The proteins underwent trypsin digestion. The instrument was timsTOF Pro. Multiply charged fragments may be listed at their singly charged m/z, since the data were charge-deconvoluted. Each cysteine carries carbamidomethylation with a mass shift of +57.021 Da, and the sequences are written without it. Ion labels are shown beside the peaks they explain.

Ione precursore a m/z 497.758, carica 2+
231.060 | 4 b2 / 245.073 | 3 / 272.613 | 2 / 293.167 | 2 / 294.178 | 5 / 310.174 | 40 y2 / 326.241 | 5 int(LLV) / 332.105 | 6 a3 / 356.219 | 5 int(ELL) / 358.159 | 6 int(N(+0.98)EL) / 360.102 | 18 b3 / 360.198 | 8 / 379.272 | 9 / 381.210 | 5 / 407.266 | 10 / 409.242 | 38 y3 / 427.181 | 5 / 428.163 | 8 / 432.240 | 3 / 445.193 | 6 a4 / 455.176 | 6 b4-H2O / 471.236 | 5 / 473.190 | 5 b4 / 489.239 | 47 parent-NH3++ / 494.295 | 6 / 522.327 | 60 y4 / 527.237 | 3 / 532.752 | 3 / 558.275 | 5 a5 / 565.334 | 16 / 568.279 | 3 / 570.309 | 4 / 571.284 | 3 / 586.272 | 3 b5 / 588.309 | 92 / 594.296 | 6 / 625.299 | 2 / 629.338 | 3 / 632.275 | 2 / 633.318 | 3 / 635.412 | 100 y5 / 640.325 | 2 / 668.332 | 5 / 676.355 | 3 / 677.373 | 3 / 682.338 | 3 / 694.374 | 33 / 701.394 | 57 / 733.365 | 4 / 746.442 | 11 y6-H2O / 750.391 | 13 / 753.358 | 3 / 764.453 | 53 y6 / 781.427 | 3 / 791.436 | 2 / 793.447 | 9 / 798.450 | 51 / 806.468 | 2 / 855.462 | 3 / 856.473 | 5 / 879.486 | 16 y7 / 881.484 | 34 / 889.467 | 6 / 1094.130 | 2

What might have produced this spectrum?
DN(+0.98)ELLVYK (confidence 0.99)

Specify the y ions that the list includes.
y2, y3, y4, y5, y6 and y7.